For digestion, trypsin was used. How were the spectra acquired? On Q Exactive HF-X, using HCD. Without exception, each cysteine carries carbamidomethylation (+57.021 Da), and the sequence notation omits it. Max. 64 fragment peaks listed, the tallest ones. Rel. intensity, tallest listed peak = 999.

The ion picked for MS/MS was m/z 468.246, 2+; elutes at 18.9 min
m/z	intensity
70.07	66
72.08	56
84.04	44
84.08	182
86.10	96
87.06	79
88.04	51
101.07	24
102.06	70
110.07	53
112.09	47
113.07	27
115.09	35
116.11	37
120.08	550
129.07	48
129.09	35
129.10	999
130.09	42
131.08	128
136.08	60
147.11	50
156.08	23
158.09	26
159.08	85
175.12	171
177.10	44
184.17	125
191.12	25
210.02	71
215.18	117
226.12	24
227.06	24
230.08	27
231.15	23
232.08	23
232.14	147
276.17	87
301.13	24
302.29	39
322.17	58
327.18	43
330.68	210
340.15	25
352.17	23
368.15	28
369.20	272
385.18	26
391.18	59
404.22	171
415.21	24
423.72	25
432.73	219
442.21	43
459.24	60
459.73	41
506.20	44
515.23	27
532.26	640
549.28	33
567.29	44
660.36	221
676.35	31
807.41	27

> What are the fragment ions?
y4 at 532.26, imm(F) at 120.08, y3 at 369.20, y5 at 660.36, y7 2+ at 432.73, y5 2+ at 330.68, imm(K-NH3) at 84.08, y1 at 175.12, y6 2+ at 404.22, y2 at 232.14, internal FK at 276.17, imm(Y) at 136.08, precursor-H2O 2+ at 459.24, y5-NH3 2+ at 322.17, imm(H) at 110.07, b2 at 129.07, imm(R-NH3) at 112.09, b5 at 567.29, precursor-NH3 2+ at 459.73, b5-H2O at 549.28, y4-NH3 at 515.23, y1-NH3 at 158.09, a2 at 101.07, internal YH at 301.13, y3-NH3 at 352.17

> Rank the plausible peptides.
1. AGFKYHGR | high

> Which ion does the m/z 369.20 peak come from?
mz=369.20; ion=y3; description=the last 3 residues (HGR), charge 1+

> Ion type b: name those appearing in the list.
b2 and b5.

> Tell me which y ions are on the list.
y1, y2, y3, y4, y5, y6 and y7.